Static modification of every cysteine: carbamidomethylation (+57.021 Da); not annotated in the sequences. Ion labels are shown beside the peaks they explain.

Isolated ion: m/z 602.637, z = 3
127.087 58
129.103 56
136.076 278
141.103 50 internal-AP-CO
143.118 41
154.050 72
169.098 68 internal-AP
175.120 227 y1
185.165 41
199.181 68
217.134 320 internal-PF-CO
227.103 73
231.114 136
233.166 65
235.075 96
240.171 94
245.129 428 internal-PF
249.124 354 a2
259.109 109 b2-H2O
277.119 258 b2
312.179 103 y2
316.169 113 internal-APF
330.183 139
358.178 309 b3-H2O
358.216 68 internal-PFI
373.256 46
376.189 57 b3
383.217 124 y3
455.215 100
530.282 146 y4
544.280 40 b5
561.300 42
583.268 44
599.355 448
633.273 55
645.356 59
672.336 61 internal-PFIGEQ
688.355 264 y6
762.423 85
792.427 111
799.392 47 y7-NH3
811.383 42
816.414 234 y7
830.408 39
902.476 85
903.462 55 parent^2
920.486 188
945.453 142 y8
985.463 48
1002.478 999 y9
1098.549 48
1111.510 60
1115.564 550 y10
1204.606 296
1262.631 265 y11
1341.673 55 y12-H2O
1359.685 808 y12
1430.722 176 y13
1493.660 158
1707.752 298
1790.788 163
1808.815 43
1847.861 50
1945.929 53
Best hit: EFVAPFIGEQSAFAHR
Reliability: very high
Modifications: none
Elemental formula: C84H120N22O23
Calculated monoisotopic mass: 1804.8897 Da
Share of listed intensity explained: 63%
Cleavages seen: 13 of 15
Protein's organism: Enterobacter cloacae

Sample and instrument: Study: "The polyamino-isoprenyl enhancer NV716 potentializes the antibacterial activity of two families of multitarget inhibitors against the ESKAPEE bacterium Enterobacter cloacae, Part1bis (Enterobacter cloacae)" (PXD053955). The sample comes from Enterobacter cloacae. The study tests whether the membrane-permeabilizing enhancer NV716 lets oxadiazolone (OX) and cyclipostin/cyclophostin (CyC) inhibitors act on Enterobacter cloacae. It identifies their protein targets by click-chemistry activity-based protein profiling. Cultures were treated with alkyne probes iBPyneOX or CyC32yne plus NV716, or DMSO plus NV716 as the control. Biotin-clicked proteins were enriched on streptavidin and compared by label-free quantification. Enzymatic digestion was performed using trypsin. Which instrument? Q Exactive Plus. Peaks come from MaxQuant's processed lists, in which most multiply charged fragments are given as 1+.